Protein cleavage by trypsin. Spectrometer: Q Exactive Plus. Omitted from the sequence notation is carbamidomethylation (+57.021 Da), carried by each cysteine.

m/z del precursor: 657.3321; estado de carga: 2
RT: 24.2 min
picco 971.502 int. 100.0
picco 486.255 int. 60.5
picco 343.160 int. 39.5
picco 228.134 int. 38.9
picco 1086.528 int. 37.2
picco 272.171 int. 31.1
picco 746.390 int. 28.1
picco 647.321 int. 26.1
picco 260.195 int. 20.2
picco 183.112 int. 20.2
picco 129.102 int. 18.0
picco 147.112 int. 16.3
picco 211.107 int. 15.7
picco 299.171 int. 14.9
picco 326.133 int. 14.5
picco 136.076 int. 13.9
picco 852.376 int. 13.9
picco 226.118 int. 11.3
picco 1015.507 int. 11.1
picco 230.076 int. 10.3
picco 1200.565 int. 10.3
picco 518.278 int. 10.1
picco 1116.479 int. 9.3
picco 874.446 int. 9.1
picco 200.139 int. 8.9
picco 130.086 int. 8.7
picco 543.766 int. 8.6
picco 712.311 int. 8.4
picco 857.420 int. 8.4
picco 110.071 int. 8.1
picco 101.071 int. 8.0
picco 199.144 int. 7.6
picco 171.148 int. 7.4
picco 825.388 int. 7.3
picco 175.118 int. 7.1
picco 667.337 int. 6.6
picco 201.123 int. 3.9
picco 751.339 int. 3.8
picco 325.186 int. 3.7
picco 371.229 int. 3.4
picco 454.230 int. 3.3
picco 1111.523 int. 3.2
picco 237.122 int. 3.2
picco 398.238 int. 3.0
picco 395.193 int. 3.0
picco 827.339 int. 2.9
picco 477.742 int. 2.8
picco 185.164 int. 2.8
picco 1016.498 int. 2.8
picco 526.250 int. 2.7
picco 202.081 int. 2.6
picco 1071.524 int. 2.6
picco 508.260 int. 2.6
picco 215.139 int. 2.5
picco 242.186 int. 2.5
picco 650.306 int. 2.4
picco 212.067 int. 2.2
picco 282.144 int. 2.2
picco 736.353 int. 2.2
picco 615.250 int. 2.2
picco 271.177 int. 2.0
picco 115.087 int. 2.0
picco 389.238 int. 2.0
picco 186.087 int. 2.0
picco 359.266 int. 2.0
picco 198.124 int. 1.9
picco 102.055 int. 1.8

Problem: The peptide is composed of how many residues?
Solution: It has 11 residues.

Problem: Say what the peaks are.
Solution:
- y1+ +K, 147.11
- y2+ +L, 260.20
- y3+ +E, 389.24
- y4+ +E, 518.28
- y5+ +E, 647.32
- y6+ +V, 746.39
- y7+ +Q, 874.45
- y8+ +P, 971.50
- y8++, 486.26
- y9+ +D, 1086.53
- y9++, 543.77
- y10+ +N, 1200.57
- b2+ +LN, 228.13
- b3+ +D, 343.16
- b6+ +PQV, 667.34
- y1-H2O+, 129.10
- y1-NH3+, 130.09
- y2-H2O+, 242.19
- y3-H2O+, 371.23
- y7-NH3+, 857.42
- y8-NH3++, 477.74
- b2-NH3+, 211.11
- b3-NH3+, 326.13
- b6-NH3+, 650.31
- a2+, 200.14
- int. PQ-CO, 198.12
- int. ND-CO, 202.08
- int. PQ, 226.12
- int. ND, 230.08
- int. PQV, 325.19
- int. PQVE, 454.23
- int. PQVEEE, 712.31
- immonium Q, 101.07
- immonium E, 102.06

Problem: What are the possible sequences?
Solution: LNDPQVEEELK [firm]

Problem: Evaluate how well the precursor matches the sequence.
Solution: The mass error is -1.1 ppm, as the calculated m/z is 657.3328.

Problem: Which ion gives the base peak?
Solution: The ion y8+ gives the peak at m/z 971.502; it corresponds to the last 8 residues (PQVEEELK), charge 1+.

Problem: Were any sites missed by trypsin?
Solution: None were missed.

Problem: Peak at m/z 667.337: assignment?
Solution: What appears at m/z 667.337 is b6+, namely the first 6 residues (LNDPQV), charge 1+.